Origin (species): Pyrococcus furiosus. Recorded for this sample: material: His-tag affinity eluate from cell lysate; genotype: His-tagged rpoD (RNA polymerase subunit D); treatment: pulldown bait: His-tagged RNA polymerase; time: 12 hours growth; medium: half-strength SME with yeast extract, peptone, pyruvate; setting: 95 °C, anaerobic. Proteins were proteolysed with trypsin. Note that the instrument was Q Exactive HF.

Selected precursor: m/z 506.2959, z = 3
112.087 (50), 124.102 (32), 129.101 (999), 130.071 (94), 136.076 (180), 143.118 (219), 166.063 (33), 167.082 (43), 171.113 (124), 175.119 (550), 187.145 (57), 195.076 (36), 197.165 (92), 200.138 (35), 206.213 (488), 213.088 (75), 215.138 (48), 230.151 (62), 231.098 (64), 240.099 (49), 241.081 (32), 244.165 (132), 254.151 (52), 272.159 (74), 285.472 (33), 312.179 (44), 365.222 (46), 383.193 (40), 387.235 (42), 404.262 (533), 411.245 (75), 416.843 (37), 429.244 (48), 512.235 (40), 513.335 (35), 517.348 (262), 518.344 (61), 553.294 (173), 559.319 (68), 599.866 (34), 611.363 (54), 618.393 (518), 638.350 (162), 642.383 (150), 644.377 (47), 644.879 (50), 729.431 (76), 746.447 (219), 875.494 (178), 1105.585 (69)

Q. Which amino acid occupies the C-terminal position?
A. Residue: arginine (R).

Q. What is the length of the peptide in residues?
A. It contains 13 residues.

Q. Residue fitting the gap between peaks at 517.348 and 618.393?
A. The distance between the peaks is 101.045, which fits the residue mass of threonine (T), 101.048.

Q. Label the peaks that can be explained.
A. 175.119 -> y1, 404.262 -> y3, 517.348 -> y4, 618.393 -> y5, 746.447 -> y6, 875.494 -> y7, 1105.585 -> y9, 553.294 -> y9²⁺, 638.350 -> y11²⁺, 513.335 -> b5, 642.383 -> b6, 387.235 -> y3-NH3, 729.431 -> y6-NH3, 429.244 -> y7-H2O²⁺, 143.118 -> internal-LG-CO, 171.113 -> internal-LG, 187.145 -> internal-LT-CO, 213.088 -> internal-TE-H2O, 215.138 -> internal-LT, 230.151 -> internal-TK, 231.098 -> internal-TE, 254.151 -> internal-GLT-H2O, 272.159 -> internal-GLT, 112.087 -> imm(R-NH3)

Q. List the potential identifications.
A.
1) KLGLTEEQTITKR, 99%